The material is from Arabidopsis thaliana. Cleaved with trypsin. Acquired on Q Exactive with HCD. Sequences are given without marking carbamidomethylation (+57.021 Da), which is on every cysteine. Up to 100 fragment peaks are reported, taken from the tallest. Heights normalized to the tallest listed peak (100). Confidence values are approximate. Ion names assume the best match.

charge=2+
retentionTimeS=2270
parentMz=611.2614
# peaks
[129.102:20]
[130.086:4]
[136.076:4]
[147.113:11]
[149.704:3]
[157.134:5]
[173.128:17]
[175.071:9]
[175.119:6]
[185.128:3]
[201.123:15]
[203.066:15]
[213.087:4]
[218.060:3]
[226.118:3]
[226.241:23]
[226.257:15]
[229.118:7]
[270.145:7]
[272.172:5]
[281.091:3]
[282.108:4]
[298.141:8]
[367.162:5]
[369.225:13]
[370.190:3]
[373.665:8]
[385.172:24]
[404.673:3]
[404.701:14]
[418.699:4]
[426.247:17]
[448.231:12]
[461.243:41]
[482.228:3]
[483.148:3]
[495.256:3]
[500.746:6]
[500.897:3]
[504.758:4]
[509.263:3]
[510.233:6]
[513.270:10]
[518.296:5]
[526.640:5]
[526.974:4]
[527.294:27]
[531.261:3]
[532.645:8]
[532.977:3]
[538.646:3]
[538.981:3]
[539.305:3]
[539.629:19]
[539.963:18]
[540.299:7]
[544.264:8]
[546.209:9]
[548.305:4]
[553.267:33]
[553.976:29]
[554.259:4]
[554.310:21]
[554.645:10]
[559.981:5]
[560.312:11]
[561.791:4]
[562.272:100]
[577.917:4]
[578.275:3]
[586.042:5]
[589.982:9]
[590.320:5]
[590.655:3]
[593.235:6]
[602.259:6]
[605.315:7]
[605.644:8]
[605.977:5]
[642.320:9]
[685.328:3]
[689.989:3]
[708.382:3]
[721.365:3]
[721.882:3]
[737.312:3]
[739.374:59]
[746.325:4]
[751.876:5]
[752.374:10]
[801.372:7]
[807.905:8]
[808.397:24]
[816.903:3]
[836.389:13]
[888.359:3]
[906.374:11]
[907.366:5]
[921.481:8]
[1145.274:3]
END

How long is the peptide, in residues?
Length: 11 residues.

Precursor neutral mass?
In daltons, 1220.508, from (m/z − 1.00728) × 2.

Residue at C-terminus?
Arginine [R].

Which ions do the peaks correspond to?
m/z 175.119: y1
m/z 272.172: y2
m/z 369.225: y3
m/z 426.247: y4
m/z 527.294: y5
m/z 642.320: y6
m/z 739.374: y7
m/z 370.190: y7^2
m/z 906.374: y8
m/z 510.233: y9^2
m/z 203.066: b2
m/z 483.148: b4
m/z 721.365: y7-18
m/z 808.397: y8-98
m/z 888.359: y8-18
m/z 404.701: y8-98^2
m/z 921.481: y9-98
m/z 461.243: y9-98^2
m/z 504.758: y10-98^2
m/z 298.141: b3-18
m/z 385.172: b4-98
m/z 482.228: b5-98
m/z 175.071: a2
m/z 562.272: prec-98^2
m/z 602.259: prec-18^2
m/z 173.128: int. SL-28
m/z 201.123: int. SL
m/z 213.087: int. PD
m/z 281.091: int. LS[+79.9663]

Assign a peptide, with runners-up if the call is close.
DSLS[+79.9663]PDTGPPR - confident, 99%

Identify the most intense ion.
The ion prec-98^2 accounts for m/z 562.272: the whole peptide after loss of phosphoric acid.

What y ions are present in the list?
y1, y2, y3, y4, y5, y6, y7, y8 and y9.

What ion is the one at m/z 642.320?
The identity of the m/z 642.320 peak is y6: the last 6 residues (DTGPPR), charge 1+.